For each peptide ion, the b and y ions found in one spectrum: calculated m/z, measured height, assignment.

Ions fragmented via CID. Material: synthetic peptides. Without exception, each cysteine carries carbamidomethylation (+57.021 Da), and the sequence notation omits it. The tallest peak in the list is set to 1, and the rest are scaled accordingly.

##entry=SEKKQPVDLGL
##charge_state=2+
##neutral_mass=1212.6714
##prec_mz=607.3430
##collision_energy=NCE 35
mz:1126.647 ab:0.001 <y10>
mz:1082.584 ab:0.008 <b10>
mz:1025.563 ab:0.024 <b9>
mz:997.604 ab:0.085 <y9>
mz:912.479 ab:0.379 <b8>
mz:869.509 ab:0.224 <y8>
mz:797.452 ab:0.302 <b7>
mz:741.414 ab:0.121 <y7>
mz:698.383 ab:0.022 <b6>
mz:613.356 ab:0.221 <y6>
mz:601.330 ab:0.243 <b5>
mz:563.827 ab:0.026 <y10²⁺>
mz:541.796 ab:0.235 <b10²⁺>
mz:516.303 ab:0.015 <y5>
mz:513.285 ab:0.475 <b9²⁺>
mz:499.306 ab:1.000 <y9²⁺>
mz:473.272 ab:0.153 <b4>
mz:456.743 ab:0.435 <b8²⁺>
mz:435.258 ab:0.003 <y8²⁺>
mz:417.234 ab:0.083 <y4>
mz:399.229 ab:0.109 <b7²⁺>
mz:345.177 ab:0.048 <b3>
mz:302.207 ab:0.131 <y3>
mz:217.082 ab:0.056 <b2>
mz:189.123 ab:0.073 <y2>

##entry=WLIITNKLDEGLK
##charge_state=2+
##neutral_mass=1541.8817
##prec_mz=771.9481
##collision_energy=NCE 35
mz:1396.783 ab:0.115 <b12>
mz:1356.810 ab:0.013 <y12>
mz:1283.699 ab:0.059 <b11>
mz:1243.726 ab:0.456 <y11>
mz:1226.678 ab:0.157 <b10>
mz:1130.642 ab:0.835 <y10>
mz:1097.635 ab:0.526 <b9>
mz:1017.557 ab:1.000 <y9>
mz:982.608 ab:0.093 <b8>
mz:916.510 ab:0.330 <y8>
mz:869.524 ab:0.049 <b7>
mz:802.467 ab:0.128 <y7>
mz:741.429 ab:0.095 <b6>
mz:698.895 ab:0.041 <b12²⁺>
mz:678.909 ab:0.157 <y12²⁺>
mz:674.372 ab:0.208 <y6>
mz:642.353 ab:0.038 <b11²⁺>
mz:627.386 ab:0.073 <b5>
mz:622.366 ab:0.952 <y11²⁺>
mz:613.843 ab:0.077 <b10²⁺>
mz:565.824 ab:0.179 <y10²⁺>
mz:561.288 ab:0.148 <y5>
mz:549.321 ab:0.011 <b9²⁺>
mz:526.339 ab:0.067 <b4>
mz:509.282 ab:0.085 <y9²⁺>
mz:458.759 ab:0.018 <y8²⁺>
mz:446.261 ab:0.397 <y4>
mz:435.266 ab:0.004 <b7²⁺>
mz:413.255 ab:0.317 <b3>
mz:337.690 ab:0.002 <y6²⁺>
mz:317.218 ab:0.134 <y3>
mz:300.171 ab:0.478 <b2>
mz:260.197 ab:0.021 <y2>

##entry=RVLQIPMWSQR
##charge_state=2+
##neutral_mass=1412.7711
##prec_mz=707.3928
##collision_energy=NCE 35
mz:1257.677 ab:0.131 <y10>
mz:1239.667 ab:0.088 <b10>
mz:1158.609 ab:0.159 <y9>
mz:1111.608 ab:0.083 <b9>
mz:1045.525 ab:0.068 <y8>
mz:1024.576 ab:0.211 <b8>
mz:917.466 ab:0.163 <y7>
mz:838.497 ab:0.335 <b7>
mz:804.382 ab:0.799 <y6>
mz:707.456 ab:0.001 <b6>
mz:707.329 ab:0.001 <y5>
mz:629.342 ab:0.027 <y10²⁺>
mz:620.337 ab:0.017 <b10²⁺>
mz:610.404 ab:1.000 <b5>
mz:576.289 ab:0.123 <y4>
mz:556.308 ab:0.042 <b9²⁺>
mz:523.266 ab:0.078 <y8²⁺>
mz:512.792 ab:0.013 <b8²⁺>
mz:497.319 ab:0.357 <b4>
mz:390.210 ab:0.079 <y3>
mz:369.261 ab:0.094 <b3>
mz:354.232 ab:0.033 <b6²⁺>
mz:354.168 ab:0.033 <y5²⁺>
mz:303.178 ab:0.051 <y2>
mz:256.177 ab:0.044 <b2>

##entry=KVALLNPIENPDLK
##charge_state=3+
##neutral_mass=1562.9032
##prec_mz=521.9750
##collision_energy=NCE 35
mz:1092.641 ab:0.001 <b10>
mz:978.598 ab:0.006 <b9>
mz:925.499 ab:0.072 <y8>
mz:849.556 ab:0.025 <b8>
mz:828.446 ab:0.039 <y7>
mz:736.472 ab:0.023 <b7>
mz:718.411 ab:0.026 <y13²⁺>
mz:715.362 ab:1.000 <y6>
mz:709.406 ab:0.047 <b13²⁺>
mz:668.877 ab:0.029 <y12²⁺>
mz:652.864 ab:0.038 <b12²⁺>
mz:639.419 ab:0.426 <b6>
mz:633.359 ab:0.009 <y11²⁺>
mz:595.351 ab:0.005 <b11²⁺>
mz:586.320 ab:0.161 <y5>
mz:576.817 ab:0.018 <y10²⁺>
mz:546.824 ab:0.042 <b10²⁺>
mz:525.376 ab:0.018 <b5>
mz:489.803 ab:0.103 <b9²⁺>
mz:472.277 ab:0.056 <y4>
mz:463.253 ab:0.615 <y8²⁺>
mz:425.281 ab:0.469 <b8²⁺>
mz:414.727 ab:0.007 <y7²⁺>
mz:412.292 ab:0.098 <b4>
mz:368.739 ab:0.266 <b7²⁺>
mz:358.185 ab:0.017 <y6²⁺>
mz:320.213 ab:0.041 <b6²⁺>
mz:299.208 ab:0.011 <b3>
mz:293.663 ab:0.007 <y5²⁺>
mz:263.192 ab:0.010 <b5²⁺>
mz:260.197 ab:0.048 <y2>
mz:236.642 ab:0.005 <y4²⁺>
mz:228.171 ab:0.013 <b2>
mz:147.113 ab:0.001 <y1>

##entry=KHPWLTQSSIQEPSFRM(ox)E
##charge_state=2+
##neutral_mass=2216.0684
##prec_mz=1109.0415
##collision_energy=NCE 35
mz:1951.922 ab:0.386 <y16>
mz:1922.987 ab:0.003 <b16>
mz:1854.869 ab:0.071 <y15>
mz:1766.886 ab:0.014 <b15>
mz:1668.790 ab:0.086 <y14>
mz:1619.818 ab:0.006 <b14>
mz:1555.706 ab:0.173 <y13>
mz:1532.786 ab:0.007 <b13>
mz:1454.658 ab:0.085 <y12>
mz:1435.733 ab:0.387 <b12>
mz:1326.599 ab:0.155 <y11>
mz:1306.690 ab:0.112 <b11>
mz:1239.567 ab:0.106 <y10>
mz:1178.632 ab:0.095 <b10>
mz:1152.535 ab:0.109 <y9>
mz:1065.548 ab:0.058 <b9>
mz:1044.994 ab:0.906 <y17²⁺>
mz:1039.451 ab:0.166 <y8>
mz:978.516 ab:0.209 <b8>
mz:976.465 ab:1.000 <y16²⁺>
mz:961.997 ab:0.094 <b16²⁺>
mz:927.938 ab:0.107 <y15²⁺>
mz:911.393 ab:0.179 <y7>
mz:891.484 ab:0.087 <b7>
mz:883.947 ab:0.008 <b15²⁺>
mz:834.898 ab:0.034 <y14²⁺>
mz:810.412 ab:0.004 <b14²⁺>
mz:782.350 ab:0.605 <y6>
mz:778.357 ab:0.009 <y13²⁺>
mz:763.425 ab:0.039 <b6>
mz:727.833 ab:0.021 <y12²⁺>
mz:718.370 ab:0.300 <b12²⁺>
mz:685.297 ab:0.019 <y5>
mz:662.377 ab:0.071 <b5>
mz:620.287 ab:0.005 <y10²⁺>
mz:598.265 ab:0.031 <y4>
mz:549.293 ab:0.025 <b4>
mz:533.277 ab:0.009 <b9²⁺>
mz:451.197 ab:0.032 <y3>
mz:363.214 ab:0.003 <b3>

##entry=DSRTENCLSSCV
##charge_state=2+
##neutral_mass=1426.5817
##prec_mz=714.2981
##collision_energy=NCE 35
mz:1310.510 ab:0.010 <b11>
mz:1225.530 ab:0.004 <y10>
mz:1150.479 ab:0.354 <b10>
mz:1069.429 ab:0.092 <y9>
mz:1063.447 ab:0.583 <b9>
mz:976.415 ab:1.000 <b8>
mz:968.381 ab:0.023 <y8>
mz:863.331 ab:0.196 <b7>
mz:839.339 ab:0.103 <y7>
mz:725.296 ab:0.083 <y6>
mz:703.301 ab:0.144 <b6>
mz:656.785 ab:0.131 <y11²⁺>
mz:655.759 ab:0.609 <b11²⁺>
mz:613.269 ab:0.035 <y10²⁺>
mz:589.258 ab:0.140 <b5>
mz:575.743 ab:0.122 <b10²⁺>
mz:565.265 ab:0.123 <y5>
mz:532.227 ab:0.105 <b9²⁺>
mz:488.711 ab:0.029 <b8²⁺>
mz:460.215 ab:0.021 <b4>
mz:452.181 ab:0.249 <y4>
mz:432.169 ab:0.008 <b7²⁺>
mz:365.149 ab:0.193 <y3>
mz:359.167 ab:0.068 <b3>
mz:352.154 ab:0.009 <b6²⁺>
mz:278.117 ab:0.229 <y2>
mz:203.066 ab:0.001 <b2>

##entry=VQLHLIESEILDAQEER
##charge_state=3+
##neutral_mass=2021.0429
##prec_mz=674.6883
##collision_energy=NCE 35
mz:1544.780 ab:0.001 <y13>
mz:1461.795 ab:0.003 <b13>
mz:1390.758 ab:0.004 <b12>
mz:1318.612 ab:0.001 <y11>
mz:1275.731 ab:0.017 <b11>
mz:1189.570 ab:0.002 <y10>
mz:1162.647 ab:0.187 <b10>
mz:1102.537 ab:0.004 <y9>
mz:1049.563 ab:0.249 <b9>
mz:973.495 ab:0.068 <y8>
mz:924.473 ab:0.213 <b16²⁺>
mz:920.520 ab:0.029 <b8>
mz:897.965 ab:0.018 <y15²⁺>
mz:860.411 ab:0.758 <y7>
mz:841.423 ab:0.008 <y14²⁺>
mz:833.488 ab:0.066 <b7>
mz:795.430 ab:0.268 <b14²⁺>
mz:772.894 ab:0.003 <y13²⁺>
mz:747.327 ab:1.000 <y6>
mz:731.401 ab:0.334 <b13²⁺>
mz:716.352 ab:0.008 <y12²⁺>
mz:704.445 ab:0.047 <b6>
mz:695.882 ab:0.411 <b12²⁺>
mz:659.810 ab:0.016 <y11²⁺>
mz:638.369 ab:0.862 <b11²⁺>
mz:632.300 ab:0.305 <y5>
mz:595.288 ab:0.029 <y10²⁺>
mz:591.361 ab:0.014 <b5>
mz:581.827 ab:0.565 <b10²⁺>
mz:561.263 ab:0.338 <y4>
mz:551.772 ab:0.011 <y9²⁺>
mz:525.285 ab:0.214 <b9²⁺>
mz:487.251 ab:0.113 <y8²⁺>
mz:478.277 ab:0.022 <b4>
mz:460.764 ab:0.013 <b8²⁺>
mz:433.204 ab:0.227 <y3>
mz:430.709 ab:0.139 <y7²⁺>
mz:417.248 ab:0.008 <b7²⁺>
mz:374.167 ab:0.021 <y6²⁺>
mz:352.726 ab:0.002 <b6²⁺>
mz:341.218 ab:0.004 <b3>
mz:316.654 ab:0.008 <y5²⁺>
mz:304.162 ab:0.100 <y2>
mz:296.184 ab:0.001 <b5²⁺>
mz:281.135 ab:0.004 <y4²⁺>
mz:228.134 ab:0.008 <b2>
mz:217.106 ab:0.006 <y3²⁺>

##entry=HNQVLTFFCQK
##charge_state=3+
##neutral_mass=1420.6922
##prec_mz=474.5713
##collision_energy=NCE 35
mz:987.505 ab:0.003 <b8>
mz:943.471 ab:0.057 <y7>
mz:840.436 ab:0.090 <b7>
mz:830.387 ab:0.605 <y6>
mz:729.339 ab:0.486 <y5>
mz:693.368 ab:0.246 <b6>
mz:642.824 ab:0.008 <y10²⁺>
mz:638.301 ab:0.153 <b10²⁺>
mz:592.320 ab:0.460 <b5>
mz:582.270 ab:1.000 <y4>
mz:574.271 ab:0.048 <b9²⁺>
mz:521.773 ab:0.004 <y8²⁺>
mz:494.256 ab:0.152 <b8²⁺>
mz:479.236 ab:0.360 <b4>
mz:472.239 ab:0.001 <y7²⁺>
mz:435.202 ab:0.262 <y3>
mz:420.722 ab:0.242 <b7²⁺>
mz:415.697 ab:0.636 <y6²⁺>
mz:380.168 ab:0.163 <b3>
mz:365.173 ab:0.430 <y5²⁺>
mz:347.188 ab:0.806 <b6²⁺>
mz:296.664 ab:0.533 <b5²⁺>
mz:291.639 ab:0.084 <y4²⁺>
mz:275.171 ab:0.020 <y2>
mz:252.109 ab:0.028 <b2>
mz:240.122 ab:0.152 <b4²⁺>
mz:190.587 ab:0.002 <b3²⁺>
mz:147.113 ab:0.019 <y1>
mz:138.089 ab:0.002 <y2²⁺>

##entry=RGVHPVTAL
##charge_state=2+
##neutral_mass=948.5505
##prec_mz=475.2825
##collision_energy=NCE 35
mz:818.463 ab:0.031 <b8>
mz:793.457 ab:0.005 <y8>
mz:747.426 ab:0.058 <b7>
mz:736.435 ab:0.001 <y7>
mz:646.378 ab:0.511 <b6>
mz:637.367 ab:0.025 <y6>
mz:547.310 ab:0.012 <b5>
mz:500.308 ab:0.371 <y5>
mz:450.257 ab:0.778 <b4>
mz:409.735 ab:1.000 <b8²⁺>
mz:403.255 ab:0.017 <y4>
mz:397.232 ab:0.002 <y8²⁺>
mz:374.217 ab:0.608 <b7²⁺>
mz:368.721 ab:0.003 <y7²⁺>
mz:323.693 ab:0.353 <b6²⁺>
mz:319.187 ab:0.001 <y6²⁺>
mz:313.198 ab:0.021 <b3>
mz:304.187 ab:0.159 <y3>
mz:274.159 ab:0.032 <b5²⁺>
mz:225.632 ab:0.011 <b4²⁺>
mz:214.130 ab:0.002 <b2>
mz:203.139 ab:0.254 <y2>